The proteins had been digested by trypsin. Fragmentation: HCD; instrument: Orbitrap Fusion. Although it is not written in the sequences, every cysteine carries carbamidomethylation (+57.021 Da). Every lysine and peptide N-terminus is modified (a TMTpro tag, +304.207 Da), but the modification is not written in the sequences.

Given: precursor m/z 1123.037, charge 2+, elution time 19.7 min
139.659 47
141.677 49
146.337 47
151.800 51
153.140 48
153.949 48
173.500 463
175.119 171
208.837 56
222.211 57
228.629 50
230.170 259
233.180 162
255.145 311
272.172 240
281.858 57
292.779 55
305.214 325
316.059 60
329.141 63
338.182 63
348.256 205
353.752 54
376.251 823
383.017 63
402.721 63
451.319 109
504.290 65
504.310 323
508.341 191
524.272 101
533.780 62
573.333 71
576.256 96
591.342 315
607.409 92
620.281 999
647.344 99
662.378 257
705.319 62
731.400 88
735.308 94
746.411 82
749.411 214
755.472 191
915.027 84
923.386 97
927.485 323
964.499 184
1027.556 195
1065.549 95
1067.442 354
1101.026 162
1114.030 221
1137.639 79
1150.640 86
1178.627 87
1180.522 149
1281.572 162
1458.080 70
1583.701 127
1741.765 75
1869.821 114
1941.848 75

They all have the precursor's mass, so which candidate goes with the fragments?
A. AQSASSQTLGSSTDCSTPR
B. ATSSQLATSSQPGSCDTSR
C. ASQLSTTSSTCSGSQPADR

Candidate A, AQSASSQTLGSSTDCSTPR. How many b and y ions match? 20 for A, 3 for B and 4 for C.

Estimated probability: 0.99
Assignments:
mz,ion
175.12,y1
255.15,y2-NH3
272.17,y2
305.21,whole tag
348.26,a1
376.25,b1
504.31,b2
573.33,b3-H2O
591.34,b3
620.28,y5
662.38,b4
705.32,y13 2+
731.40,b5-H2O
735.31,y6
749.41,b5
923.39,y8
964.50,b7
1065.55,b8
1067.44,y10
1114.03,precursor-H2O 2+
1150.64,a9
1178.63,b9
1180.52,y11
1281.57,y12
1583.70,y15
1741.77,y17
1869.82,y18